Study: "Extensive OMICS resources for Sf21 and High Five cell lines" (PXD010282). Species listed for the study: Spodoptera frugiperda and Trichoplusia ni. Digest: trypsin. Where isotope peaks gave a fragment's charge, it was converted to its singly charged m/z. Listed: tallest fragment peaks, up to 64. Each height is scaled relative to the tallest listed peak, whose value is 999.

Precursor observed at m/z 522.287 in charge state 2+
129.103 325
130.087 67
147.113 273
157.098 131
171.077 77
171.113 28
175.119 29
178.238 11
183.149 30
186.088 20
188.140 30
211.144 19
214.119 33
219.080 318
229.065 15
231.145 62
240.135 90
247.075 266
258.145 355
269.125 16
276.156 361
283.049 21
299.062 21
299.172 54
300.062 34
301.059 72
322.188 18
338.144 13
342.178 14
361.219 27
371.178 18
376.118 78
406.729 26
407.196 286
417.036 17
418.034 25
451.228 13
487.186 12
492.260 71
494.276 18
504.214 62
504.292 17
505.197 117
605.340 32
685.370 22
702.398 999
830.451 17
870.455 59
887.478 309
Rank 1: (+43.01)-IGQPIMSVR
Confidence in the match: 90%
Close rivals: none
Molecular formula: C44H78N14O13S
Matched intensity: 49%
Bonds covered: 7 of 8
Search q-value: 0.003
Precursor neutral mass: 1042.559 Da
Fragment annotation: 175.119 = y1; 361.219 = y3; 492.260 = y4; 605.340 = y5; 702.398 = y6; 830.451 = y7; 887.478 = y8; 157.098 = b1; 214.119 = b2; 342.178 = b3; 685.370 = y6-NH3; 406.729 = y7-H2O++; 870.455 = y8-NH3; 129.103 = a1; 183.149 = int. PI-CO; 186.088 = int. GQ; 211.144 = int. PI; 219.080 = int. MS